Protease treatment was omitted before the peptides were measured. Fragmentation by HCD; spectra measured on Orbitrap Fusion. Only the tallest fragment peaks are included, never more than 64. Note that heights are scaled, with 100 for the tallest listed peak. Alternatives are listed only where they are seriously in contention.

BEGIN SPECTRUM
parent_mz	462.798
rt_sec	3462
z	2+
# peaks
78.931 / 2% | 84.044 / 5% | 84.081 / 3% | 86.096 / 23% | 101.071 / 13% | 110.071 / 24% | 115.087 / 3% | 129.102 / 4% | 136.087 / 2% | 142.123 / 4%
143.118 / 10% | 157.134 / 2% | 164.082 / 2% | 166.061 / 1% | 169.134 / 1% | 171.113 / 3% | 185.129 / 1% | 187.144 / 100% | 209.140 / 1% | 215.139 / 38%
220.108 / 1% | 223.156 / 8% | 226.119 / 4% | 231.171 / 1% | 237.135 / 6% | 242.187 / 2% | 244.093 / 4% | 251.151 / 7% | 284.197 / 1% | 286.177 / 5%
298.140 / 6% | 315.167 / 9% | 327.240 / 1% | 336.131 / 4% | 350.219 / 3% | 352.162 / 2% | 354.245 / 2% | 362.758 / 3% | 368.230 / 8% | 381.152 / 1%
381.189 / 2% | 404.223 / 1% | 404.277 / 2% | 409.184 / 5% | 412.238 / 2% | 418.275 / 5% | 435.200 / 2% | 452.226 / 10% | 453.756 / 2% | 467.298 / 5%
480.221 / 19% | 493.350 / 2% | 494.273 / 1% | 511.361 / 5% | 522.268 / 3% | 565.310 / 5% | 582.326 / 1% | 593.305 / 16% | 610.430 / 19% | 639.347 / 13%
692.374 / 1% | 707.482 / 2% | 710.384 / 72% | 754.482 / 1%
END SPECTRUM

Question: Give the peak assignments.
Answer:
315.167,y3
754.482,y7
171.113,b2
284.197,b3
511.361,b5
610.430,b6
707.482,b7
354.245,b7^2+
418.275,b8^2+
298.140,y3-NH3
493.350,b5-H2O
143.118,a2
84.044,immonium Q-NH3
84.081,immonium K-NH3
86.096,immonium L/I
101.071,immonium Q

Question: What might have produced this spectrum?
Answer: GLLKVVPQA, 0.99
Apparently also in the isolation window: TLAGDVHIV, 2+, precursor 462.76. Ions: b2 215.139, y2 231.171, b3 286.177, y3 368.230, y4 467.298, y5 582.326, y6 639.347, y7 710.384